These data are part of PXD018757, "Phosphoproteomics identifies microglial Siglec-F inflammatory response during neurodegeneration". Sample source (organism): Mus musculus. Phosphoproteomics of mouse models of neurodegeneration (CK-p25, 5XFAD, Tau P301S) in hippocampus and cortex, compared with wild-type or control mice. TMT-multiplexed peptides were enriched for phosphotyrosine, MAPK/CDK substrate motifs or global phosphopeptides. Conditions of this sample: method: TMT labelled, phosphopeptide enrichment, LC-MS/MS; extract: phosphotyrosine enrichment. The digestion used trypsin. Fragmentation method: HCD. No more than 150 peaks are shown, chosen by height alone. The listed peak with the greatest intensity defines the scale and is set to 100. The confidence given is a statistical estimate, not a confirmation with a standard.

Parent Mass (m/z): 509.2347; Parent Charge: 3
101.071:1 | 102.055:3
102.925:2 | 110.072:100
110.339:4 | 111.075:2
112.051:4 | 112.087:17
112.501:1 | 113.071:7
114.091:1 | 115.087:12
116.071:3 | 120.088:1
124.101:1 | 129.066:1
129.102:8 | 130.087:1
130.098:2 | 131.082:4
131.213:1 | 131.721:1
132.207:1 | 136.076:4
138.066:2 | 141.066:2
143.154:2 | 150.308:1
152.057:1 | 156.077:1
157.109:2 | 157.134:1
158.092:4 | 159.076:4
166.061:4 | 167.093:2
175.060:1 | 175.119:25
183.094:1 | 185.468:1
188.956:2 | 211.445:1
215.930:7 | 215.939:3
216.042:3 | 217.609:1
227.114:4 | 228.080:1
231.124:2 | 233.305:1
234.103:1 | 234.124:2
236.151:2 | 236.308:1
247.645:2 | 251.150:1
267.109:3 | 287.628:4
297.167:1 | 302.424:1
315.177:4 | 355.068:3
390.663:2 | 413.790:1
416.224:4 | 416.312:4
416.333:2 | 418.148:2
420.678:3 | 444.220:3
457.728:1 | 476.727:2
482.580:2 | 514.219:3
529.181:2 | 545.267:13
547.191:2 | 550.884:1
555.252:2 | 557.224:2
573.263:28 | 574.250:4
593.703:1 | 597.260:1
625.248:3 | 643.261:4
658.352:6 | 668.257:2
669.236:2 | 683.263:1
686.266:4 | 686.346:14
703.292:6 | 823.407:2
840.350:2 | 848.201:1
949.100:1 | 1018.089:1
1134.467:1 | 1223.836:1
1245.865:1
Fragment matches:
- 102.055: Imm-E
- 110.072: Imm-H
- 111.075: Imm-H isotope
- 112.087: Imm-R-NH3
- 131.082: a2+
- 136.076: Imm-Y
- 141.066: b2-H2O+
- 157.109: y1-H2O+
- 158.092: b3++
- 159.076: b2+
- 175.119: y1+
- 216.042: Imm-Y(ph)
- 251.150: int. IH
- 267.109: int. HE
- 287.628: y3++
- 297.167: b3-H2O+
- 315.177: b3+
- 416.224: a4+
- 420.678: y5++
- 444.220: b4+
- 476.727: b8++
- 529.181: int. EY[+79.9663]R
- 545.267: a5+
- 555.252: b5-H2O+
- 557.224: y3-NH3+
- 573.263: b5+
- 574.250: y3+
- 597.260: y8-H2O++
- 658.352: a6+
- 686.266: y4-NH3+
- 686.346: b6+
- 703.292: y4+
- 823.407: b7+
- 840.350: y5+
Proposed sequence: ASREEIHEY[+79.9663]RR
Probability: 99%
PTMs: phosphorylation on Y9; Molecular formula: C60H97N22O23P; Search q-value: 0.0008; Source protein: Alpha-internexin (Ina, P46660); Protein positions: 307-317; Precursor neutral mass: 1524.682 Da; Order taken from the database: A1-S2, Y9-R10